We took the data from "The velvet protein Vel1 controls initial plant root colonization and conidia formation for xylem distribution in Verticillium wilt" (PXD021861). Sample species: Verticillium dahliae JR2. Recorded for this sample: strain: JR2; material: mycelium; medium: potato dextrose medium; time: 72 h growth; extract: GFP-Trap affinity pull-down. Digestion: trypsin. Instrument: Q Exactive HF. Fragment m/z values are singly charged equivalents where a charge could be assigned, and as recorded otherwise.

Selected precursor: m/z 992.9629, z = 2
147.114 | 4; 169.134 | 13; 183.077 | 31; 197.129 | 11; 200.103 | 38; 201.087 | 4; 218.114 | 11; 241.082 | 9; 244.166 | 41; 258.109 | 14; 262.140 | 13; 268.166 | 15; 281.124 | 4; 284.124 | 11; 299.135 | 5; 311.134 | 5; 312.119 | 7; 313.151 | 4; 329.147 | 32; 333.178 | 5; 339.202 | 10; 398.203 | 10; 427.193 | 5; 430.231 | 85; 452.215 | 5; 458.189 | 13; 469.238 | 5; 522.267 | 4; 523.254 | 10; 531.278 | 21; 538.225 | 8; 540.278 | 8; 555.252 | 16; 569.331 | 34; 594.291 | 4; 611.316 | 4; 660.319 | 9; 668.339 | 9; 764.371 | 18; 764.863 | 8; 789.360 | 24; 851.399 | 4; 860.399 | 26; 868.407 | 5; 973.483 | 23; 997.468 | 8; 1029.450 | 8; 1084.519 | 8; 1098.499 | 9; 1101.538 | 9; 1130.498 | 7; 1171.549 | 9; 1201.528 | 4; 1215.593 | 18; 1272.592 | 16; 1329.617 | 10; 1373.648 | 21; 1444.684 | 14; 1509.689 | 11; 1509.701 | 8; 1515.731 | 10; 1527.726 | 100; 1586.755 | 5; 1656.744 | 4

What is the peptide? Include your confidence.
{"[+42.0106]-SAQEPTNNQLAEETPADK": "99%"}

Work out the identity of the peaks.
m/z 147.114: y1
m/z 183.077: b2-H2O
m/z 200.103: internal-AQ
m/z 201.087: b2
m/z 258.109: internal-QE
m/z 262.140: y2
m/z 284.124: internal-PAD
m/z 311.134: b3-H2O
m/z 312.119: b3-NH3
m/z 313.151: internal-PTN
m/z 329.147: b3
m/z 333.178: y3
m/z 427.193: internal-PTNN
m/z 430.231: y4
m/z 458.189: b4
m/z 531.278: y5
m/z 555.252: internal-PTNNQ
m/z 660.319: y6
m/z 668.339: internal-PTNNQL
m/z 764.371: y14^2+
m/z 789.360: y7
m/z 860.399: y8
m/z 973.483: y9
m/z 1084.519: y10-NH3
m/z 1101.538: y10
m/z 1215.593: y11
m/z 1329.617: y12
m/z 1509.701: y14-H2O
m/z 1527.726: y14

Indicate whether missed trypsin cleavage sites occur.
Missed cleavages: none.

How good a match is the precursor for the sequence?
The m/z should be 992.9583 in theory, so the error is +4.6 ppm.

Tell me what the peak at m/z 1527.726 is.
The ion y14 accounts for m/z 1527.726: the last 14 residues (PTNNQLAEETPADK), charge 1+.

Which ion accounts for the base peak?
The peak at m/z 1527.726 is the ion y14, which here means the last 14 residues (PTNNQLAEETPADK), charge 1+.